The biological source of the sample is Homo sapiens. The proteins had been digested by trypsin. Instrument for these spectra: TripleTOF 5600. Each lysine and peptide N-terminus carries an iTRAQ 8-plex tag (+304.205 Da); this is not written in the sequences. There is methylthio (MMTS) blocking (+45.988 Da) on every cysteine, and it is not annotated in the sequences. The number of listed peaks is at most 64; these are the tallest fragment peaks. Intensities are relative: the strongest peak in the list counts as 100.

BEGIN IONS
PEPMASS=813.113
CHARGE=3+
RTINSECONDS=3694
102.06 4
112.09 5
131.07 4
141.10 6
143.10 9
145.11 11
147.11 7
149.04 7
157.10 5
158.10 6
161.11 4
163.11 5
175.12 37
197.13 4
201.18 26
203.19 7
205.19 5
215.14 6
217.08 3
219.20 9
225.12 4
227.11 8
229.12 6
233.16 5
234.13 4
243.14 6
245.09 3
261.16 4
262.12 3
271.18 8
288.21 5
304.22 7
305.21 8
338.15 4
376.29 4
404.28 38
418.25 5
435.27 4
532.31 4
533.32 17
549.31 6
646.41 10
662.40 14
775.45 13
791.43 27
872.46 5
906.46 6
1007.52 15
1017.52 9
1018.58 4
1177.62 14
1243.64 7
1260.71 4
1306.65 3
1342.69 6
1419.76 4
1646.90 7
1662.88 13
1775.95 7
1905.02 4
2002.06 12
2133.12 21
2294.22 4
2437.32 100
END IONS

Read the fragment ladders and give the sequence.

Precursor at m/z 813.113 and 3+, hence neutral mass 2436.317 Da.

y series from the C-terminal end, starting value H2O + H+ (19.018):
y1 175.12: +156.10 = R
y2 288.21: +113.09 = L/I
y3 435.27: +147.06 = F
y4 549.31: +114.04 = N
y5 662.40: +113.09 = L/I
y6 791.43: +129.03 = E
y7 906.46: +115.03 = D
y8 1007.52: +101.06 = T
y10 1177.62: +170.10 = a gap (could be A + V, or G + L/I, in either order)
y11 1306.65: +129.03 = E
y(n) 1662.88: +356.23 = a gap of unknown composition
y(n) 1905.02: +242.14 = a gap (could be E + L/I, in either order)
From the end of the y ladder to the whole peptide (MH+): 532.30 = a gap (could be D + L/I, or E + V, or M + P, or N + N, after taking off the terminal +304.21, in either order)

Stepping through the b ions from the N-terminus, beginning from a proton (1.007):
b1 404.28: +403.27 = V with the terminal +304.21
b2 533.32: +129.04 = E
b3 646.41: +113.09 = L/I
b4 775.45: +129.04 = E
b6 1018.58: +243.13 = a gap (could be R + S, in either order)
b8 1260.71: +242.13 = a gap (could be E + L/I, in either order)
b(n) 1646.90: +386.19 = a gap of unknown composition
b(n) 1775.95: +129.05 = E

Between the cleavages of b 1018.58 and y 1306.65, by the precursor mass: 113.10 = L/I

Combined: VELE[gap 243.13]LE[gap 170.10]TDELNFLR. These steps give only the mass of each gap. L stands for leucine or isoleucine, which have the same mass.

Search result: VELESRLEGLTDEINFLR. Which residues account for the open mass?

SR weighs 243.133, for the gap of 243.13.
GL weighs 170.106, for the gap of 170.10.
Total: 2436.317 Da calculated, 2436.317 Da from the precursor.

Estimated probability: 99%
Labelled peaks:
- 112.09: immonium R-NH3
- 158.10: y(1)-NH3
- 175.12: y(1)
- 217.08: internal ES
- 225.12: internal EL-H2O
- 233.16: internal FL-CO
- 243.14: internal EL
- 261.16: internal FL
- 262.12: internal NF
- 271.18: y(2)-NH3
- 288.21: y(2)
- 305.21: whole tag
- 376.29: a(1)
- 404.28: b(1)
- 418.25: y(3)-NH3
- 435.27: y(3)
- 533.32: b(2)
- 549.31: y(4)
- 646.41: b(3)
- 662.40: y(5)
- 775.45: b(4)
- 791.43: y(6)
- 906.46: y(7)
- 1007.52: y(8)
- 1017.52: y(17)++
- 1018.58: b(6)
- 1177.62: y(10)
- 1260.71: b(8)
- 1306.65: y(11)
- 1419.76: y(12)
- 1646.90: b(12)
- 1662.88: y(14)
- 1775.95: b(13)
- 1905.02: y(16)
- 2133.12: b(16)-NH3
- 2437.32: precursor